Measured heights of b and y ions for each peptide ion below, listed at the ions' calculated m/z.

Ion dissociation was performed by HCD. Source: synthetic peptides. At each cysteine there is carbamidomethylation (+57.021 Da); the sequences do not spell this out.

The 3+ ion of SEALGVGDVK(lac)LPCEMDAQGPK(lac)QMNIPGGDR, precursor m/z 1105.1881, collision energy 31
175.119 10 (y_1)
217.082 3 (b_2)
288.119 16 (b_3)
290.146 1 (y_2)
347.167 2 (y_3)
401.203 1 (b_4)
404.189 3 (y_4)
458.225 2 (b_5)
501.242 100 (y_5)
557.293 4 (b_6)
571.309 1 (b_11(2+))
614.314 5 (b_7)
614.326 5 (y_6)
642.822 2 (y_11(2+))
671.333 3 (y_12(2+))
699.850 3 (b_13(2+))
728.369 11 (y_7)
729.341 11 (b_8)
764.372 2 (b_14(2+))
770.880 1 (y_14(2+))
828.394 7 (y_15(2+))
828.410 7 (b_9)
859.409 6 (y_8)
887.405 1 (b_16(2+))
958.435 1 (y_17(2+))
986.953 1 (b_18(2+))
987.468 5 (y_9)
1028.526 7 (b_10)
1063.990 1 (b_20(2+))
1141.610 4 (b_11)
1187.584 1 (y_10)
1284.636 6 (y_11)
1341.658 8 (y_12)
1398.693 8 (b_13)
1469.717 3 (y_13)
1527.736 2 (b_14)
1540.754 1 (y_14)
1549.241 1 (y_28(2+))
1655.781 2 (y_15)
1844.840 1 (b_17)

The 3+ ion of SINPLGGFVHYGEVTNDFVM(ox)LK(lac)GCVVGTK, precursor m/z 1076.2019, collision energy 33
147.113 28 (y_1)
201.123 75 (b_2)
248.160 14 (y_2)
305.182 100 (y_3)
315.166 43 (b_3)
404.250 66 (y_4)
412.219 6 (b_4)
503.319 23 (y_5)
582.325 6 (b_6)
720.371 22 (y_7)
900.931 6 (b_17(2+))
974.465 6 (b_18(2+))
1022.542 6 (b_10)
1185.605 11 (b_11)
1371.669 23 (b_13)
1470.738 9 (b_14)

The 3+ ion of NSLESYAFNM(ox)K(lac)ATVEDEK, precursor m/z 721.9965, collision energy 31
147.113 25 (y_1)
202.082 60 (b_2)
276.155 53 (y_2)
310.150 2 (y_5(2+))
315.166 57 (b_3)
391.182 41 (y_3)
396.193 1 (y_7(2+))
444.209 16 (b_4)
520.225 50 (y_4)
531.241 13 (b_5)
569.768 21 (y_9(2+))
619.293 38 (y_5)
626.790 20 (y_10(2+))
694.304 7 (b_6)
700.324 6 (y_11(2+))
720.341 100 (y_6)
735.843 6 (y_12(2+))
765.341 15 (b_7)
791.378 97 (y_7)
817.374 3 (y_13(2+))
860.890 2 (y_14(2+))
912.410 1 (b_8)
991.494 46 (y_8)
1009.438 3 (b_17(2+))
1026.453 10 (b_9)
1138.530 12 (y_9)
1173.488 6 (b_10)
1252.573 17 (y_10)
1399.641 7 (y_11)
1545.689 1 (b_13)

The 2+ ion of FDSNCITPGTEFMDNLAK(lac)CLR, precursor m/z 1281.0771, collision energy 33
175.119 100 (y_1)
263.103 55 (b_2)
288.203 43 (y_2)
350.135 24 (b_3)
464.178 52 (b_4)

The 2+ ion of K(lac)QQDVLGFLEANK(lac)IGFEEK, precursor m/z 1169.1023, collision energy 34
147.113 28 (y_1)
276.155 18 (y_2)
329.182 99 (b_2)
457.241 51 (b_3)
552.266 31 (y_4)
554.288 46 (y_9(2+))
572.267 58 (b_4)
609.288 100 (y_5)
722.372 63 (y_6)
922.488 28 (y_7)
1036.531 22 (y_8)
1553.785 26 (y_13)

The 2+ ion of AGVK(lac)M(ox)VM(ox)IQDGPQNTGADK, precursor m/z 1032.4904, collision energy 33
262.140 32 (y_2)
390.198 34 (y_4)
428.250 29 (b_4)
491.246 33 (y_5)
575.286 45 (b_5)
605.289 21 (y_6)
674.354 24 (b_6)
887.422 100 (y_9)
1002.449 71 (y_10)

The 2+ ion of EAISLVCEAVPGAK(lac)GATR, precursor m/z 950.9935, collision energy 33
175.119 12 (y_1)
201.087 9 (b_2)
314.171 3 (b_3)
401.203 7 (b_4)
404.225 5 (y_4)
500.283 3 (y_10(2+))
514.287 5 (b_5)
604.341 4 (y_5)
675.378 4 (y_6)
732.400 4 (y_7)
829.453 100 (y_8)
928.521 16 (y_9)
999.558 18 (y_10)
1128.601 14 (y_11)

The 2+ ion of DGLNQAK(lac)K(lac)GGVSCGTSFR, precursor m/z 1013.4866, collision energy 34
175.119 100 (y_1)
286.140 66 (b_3)
322.187 29 (y_2)
400.183 54 (b_4)
409.219 55 (y_3)
567.289 71 (y_5)
852.896 30 (b_16(2+))
970.441 29 (y_9)
1027.463 89 (y_10)